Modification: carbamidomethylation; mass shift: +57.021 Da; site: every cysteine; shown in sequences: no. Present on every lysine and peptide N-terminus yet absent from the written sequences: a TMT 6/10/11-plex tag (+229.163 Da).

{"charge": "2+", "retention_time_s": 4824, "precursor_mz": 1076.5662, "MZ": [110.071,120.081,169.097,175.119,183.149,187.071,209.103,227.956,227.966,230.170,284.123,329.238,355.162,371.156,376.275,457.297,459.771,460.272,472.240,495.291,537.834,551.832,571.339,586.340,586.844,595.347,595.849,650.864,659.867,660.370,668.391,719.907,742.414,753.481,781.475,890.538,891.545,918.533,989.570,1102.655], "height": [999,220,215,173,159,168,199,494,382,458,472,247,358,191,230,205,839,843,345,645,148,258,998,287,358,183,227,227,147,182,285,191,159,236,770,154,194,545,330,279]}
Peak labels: 472.24 [y5+], 329.24 [b1+ +V], 457.30 [b2+ +Q], 571.34 [b3+ +N], 668.39 [b4+ +P], 781.48 [b5+ +I], 918.53 [b6+ +H], 989.57 [b7+ +A], 1102.66 [b8+ +L], 595.35 [b9++ +S], 659.87 [b10++ +E], 586.34 [b9-H2O++], 650.86 [b10-H2O++], 753.48 [a5+], 890.54 [a6+], 169.10 [internal PA], 187.07 [internal AD], 209.10 [internal HA], 284.12 [internal PAD], 355.16 [internal PADA], 371.16 [internal SPAD], 110.07 [H immonium], 120.08 [F immonium], 230.17 [intact tag], 586.84 [b9-H2O++ M+1], 595.85 [b9++ M+1], 660.37 [b10++ M+1]
Shortlist:
#1 VQNPIHALSEFQSPADAV [99%]
Elemental formula: C93[13C]4H151N24[15N]O30 | Theoretical neutral mass: 2151.1163 Da | Explained intensity: 66% | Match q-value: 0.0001 | Order not fixed by the main ion series: F11-S13, P14-V18

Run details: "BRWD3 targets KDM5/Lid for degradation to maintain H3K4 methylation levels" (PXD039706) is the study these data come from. The sample comes from Drosophila melanogaster. Sample details: material: embryos; time: 18-24 h after egg laying; extract: anti-HA immunoprecipitation; mixed conditions: BRWD3-HA IP and Oregon-R control IP, 3 replicates each. Proteins were subjected to digestion with trypsin. The mass spectrometer used was Orbitrap Fusion, with HCD as the fragmentation method.